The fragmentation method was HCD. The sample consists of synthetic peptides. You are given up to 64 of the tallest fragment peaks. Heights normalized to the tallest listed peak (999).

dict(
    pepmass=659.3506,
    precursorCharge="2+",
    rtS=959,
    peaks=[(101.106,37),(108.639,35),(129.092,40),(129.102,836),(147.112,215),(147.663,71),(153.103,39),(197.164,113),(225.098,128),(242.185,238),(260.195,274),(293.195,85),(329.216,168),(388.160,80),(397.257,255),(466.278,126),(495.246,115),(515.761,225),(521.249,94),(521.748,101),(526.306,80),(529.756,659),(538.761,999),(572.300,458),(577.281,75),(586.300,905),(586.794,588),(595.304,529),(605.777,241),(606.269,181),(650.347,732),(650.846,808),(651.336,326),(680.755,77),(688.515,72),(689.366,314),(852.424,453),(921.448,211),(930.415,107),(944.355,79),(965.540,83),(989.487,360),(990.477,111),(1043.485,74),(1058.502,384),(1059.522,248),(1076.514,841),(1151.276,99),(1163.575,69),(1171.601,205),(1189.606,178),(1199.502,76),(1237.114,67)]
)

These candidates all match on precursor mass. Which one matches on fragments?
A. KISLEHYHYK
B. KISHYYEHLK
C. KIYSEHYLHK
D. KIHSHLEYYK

Answer: B, KISHYYEHLK.

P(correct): 99%
Matched peaks: 101.106 = a1 | 129.102 = y1-H2O | 147.112 = y1 | 225.098 = SH internal | 242.185 = b2 | 260.195 = y2 | 329.216 = b3 | 388.160 = SHY internal | 397.257 = y3 | 466.278 = b4 | 495.246 = y7^2 | 521.249 = b8-NH3^2 | 521.748 = b8-NH3^2 13C | 526.306 = y4 | 529.756 = b8^2 | 538.761 = y8^2 | 586.300 = b9^2 | 586.794 = y9-NH3^2 | 595.304 = y9^2 | 650.347 = precursor-H2O^2 | 650.846 = precursor-NH3^2 | 689.366 = y5 | 852.424 = y6 | 921.448 = b7 | 989.487 = y7 | 1058.502 = b8 | 1076.514 = y8 | 1171.601 = b9 | 1189.606 = y9